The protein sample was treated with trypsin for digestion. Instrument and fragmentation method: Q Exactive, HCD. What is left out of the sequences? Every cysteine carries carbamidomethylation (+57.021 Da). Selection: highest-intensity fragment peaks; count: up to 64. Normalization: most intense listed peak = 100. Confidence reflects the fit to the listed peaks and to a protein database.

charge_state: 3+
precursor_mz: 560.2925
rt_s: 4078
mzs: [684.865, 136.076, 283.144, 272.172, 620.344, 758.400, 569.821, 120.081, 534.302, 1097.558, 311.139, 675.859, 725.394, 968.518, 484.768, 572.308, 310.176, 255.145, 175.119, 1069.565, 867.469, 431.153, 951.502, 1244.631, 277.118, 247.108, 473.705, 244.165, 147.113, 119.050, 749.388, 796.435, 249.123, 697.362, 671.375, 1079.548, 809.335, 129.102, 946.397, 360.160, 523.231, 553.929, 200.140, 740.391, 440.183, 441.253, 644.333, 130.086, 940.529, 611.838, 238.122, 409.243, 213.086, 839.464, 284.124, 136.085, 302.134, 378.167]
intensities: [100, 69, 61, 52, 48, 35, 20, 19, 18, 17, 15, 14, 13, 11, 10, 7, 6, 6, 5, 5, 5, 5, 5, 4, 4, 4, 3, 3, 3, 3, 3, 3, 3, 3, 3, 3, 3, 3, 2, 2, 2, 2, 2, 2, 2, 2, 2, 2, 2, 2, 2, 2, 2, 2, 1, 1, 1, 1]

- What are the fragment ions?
  684.865 (y13^2) | 136.076 (Y immonium) | 283.144 (a2) | 272.172 (y2) | 620.344 (y12^2) | 758.400 (y14^2) | 569.821 (y11^2) | 120.081 (F immonium) | 534.302 (y10^2) | 311.139 (b2) | 675.859 (y13-H2O^2) | 725.394 (y7) | 484.768 (y9^2) | 255.145 (y2-NH3) | 175.119 (y1) | 951.502 (y9-NH3) | 277.118 (internal-FE) | 749.388 (y14-H2O^2) | 249.123 (internal-FE-CO) | 440.183 (b3) | 441.253 (y8^2) | 284.124 (internal-GEP) | 302.134 (internal-ETA) | 378.167 (internal-FET)

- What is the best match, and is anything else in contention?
  YFETAVSRPGLGEPR (prob. 0.99)

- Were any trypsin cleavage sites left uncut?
  No, none.

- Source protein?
  H-2 class I histocompatibility antigen, L-D alpha chain (H2-L, P01897), residues 31 to 45; it is shared, with other genes numbering 9.

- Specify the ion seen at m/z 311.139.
  Assignment for m/z 311.139: b2, i.e. the first 2 residues (YF), charge 1+.